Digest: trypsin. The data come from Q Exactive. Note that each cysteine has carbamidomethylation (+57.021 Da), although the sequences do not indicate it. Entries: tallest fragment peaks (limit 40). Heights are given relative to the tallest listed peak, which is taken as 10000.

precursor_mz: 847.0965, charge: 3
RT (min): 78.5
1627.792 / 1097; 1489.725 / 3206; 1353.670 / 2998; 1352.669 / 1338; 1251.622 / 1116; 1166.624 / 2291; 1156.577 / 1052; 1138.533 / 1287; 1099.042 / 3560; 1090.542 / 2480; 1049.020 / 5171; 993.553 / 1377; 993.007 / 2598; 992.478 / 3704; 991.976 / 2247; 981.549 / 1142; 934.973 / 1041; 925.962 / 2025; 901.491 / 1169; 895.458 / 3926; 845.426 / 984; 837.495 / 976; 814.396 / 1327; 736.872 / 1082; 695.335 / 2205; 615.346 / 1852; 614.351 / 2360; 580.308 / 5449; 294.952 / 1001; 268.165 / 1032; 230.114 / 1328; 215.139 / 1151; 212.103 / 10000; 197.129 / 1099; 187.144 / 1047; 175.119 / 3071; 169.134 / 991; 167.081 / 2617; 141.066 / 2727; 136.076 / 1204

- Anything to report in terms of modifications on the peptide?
  Nope.

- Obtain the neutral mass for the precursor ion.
  Result 2538.268 Da; calc: (m/z − 1.00728) × 3.

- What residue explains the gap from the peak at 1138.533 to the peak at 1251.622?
  Gap: 113.089 | Match: leucine or isoleucine (L/I) | Residue mass: 113.084

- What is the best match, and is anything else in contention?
  GTALTLDQLHHTLQDSLDYLER - 0.99

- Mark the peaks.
  y1: 175.12
y4: 580.31
y5: 695.34
y7: 895.46
y9: 1138.53
y10: 1251.62
y11: 1352.67
y12: 1489.73
y16 2+: 991.98
y18 2+: 1099.04
b3: 230.11
y8-H2O: 992.48
y15-NH3 2+: 925.96
y18-NH3 2+: 1090.54
b2-H2O: 141.07
b3-H2O: 212.10
b15-NH3: 1627.79
b15-NH3 2+: 814.40
internal LT-CO: 187.14
internal LT-H2O: 197.13
internal LT: 215.14
imm(Y): 136.08